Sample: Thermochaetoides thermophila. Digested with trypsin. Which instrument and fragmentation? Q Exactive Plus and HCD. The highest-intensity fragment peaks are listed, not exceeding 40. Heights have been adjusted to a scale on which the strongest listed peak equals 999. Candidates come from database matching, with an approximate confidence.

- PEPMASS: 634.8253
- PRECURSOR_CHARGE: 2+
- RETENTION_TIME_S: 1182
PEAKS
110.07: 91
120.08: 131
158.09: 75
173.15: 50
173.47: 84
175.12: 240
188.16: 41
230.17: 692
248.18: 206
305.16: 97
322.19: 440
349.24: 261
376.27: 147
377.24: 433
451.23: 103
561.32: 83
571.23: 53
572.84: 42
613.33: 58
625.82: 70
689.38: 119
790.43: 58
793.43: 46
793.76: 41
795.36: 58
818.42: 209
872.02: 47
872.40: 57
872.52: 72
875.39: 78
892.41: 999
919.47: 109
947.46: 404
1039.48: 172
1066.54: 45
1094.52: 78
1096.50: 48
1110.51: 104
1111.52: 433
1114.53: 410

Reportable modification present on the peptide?
Yes, the peptide has a TMT 6/10/11-plex tag on the N-terminus.

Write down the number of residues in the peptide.
Its length is 8 residues.

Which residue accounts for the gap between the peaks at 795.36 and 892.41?
Observed difference: 97.05. Matching residue: proline (P). Residue mass: 97.05.

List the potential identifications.
(+229.16)-FPSQEEFR
Conf.: 0.99

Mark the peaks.
y(1)	175.12
y(2)	322.19
y(3)	451.23
y(6)	795.36
y(7)	892.41
b(1)	377.24
b(3)	561.32
b(4)	689.38
b(5)	818.42
b(6)	947.46
y(1)-NH3	158.09
y(2)-NH3	305.16
y(7)-NH3	875.39
a(1)	349.24
a(5)	790.43
a(6)	919.47
precursor-H2O^2+	625.82
internal-PSQEE	571.23
imm. F	120.08
tag ion	230.17

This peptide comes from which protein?
2-methoxy-6-polyprenyl-1,4-benzoquinol methylase, mitochondrial (COQ5, G0S8V1, Chaetomium thermophilum), residues 329 to 336.

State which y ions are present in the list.
y1, y2, y3, y6 and y7.

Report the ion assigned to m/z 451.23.
The ion at m/z 451.23 is y(3), corresponding to the last 3 residues (EFR), charge 1+.

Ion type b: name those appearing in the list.
b1, b3, b4, b5 and b6.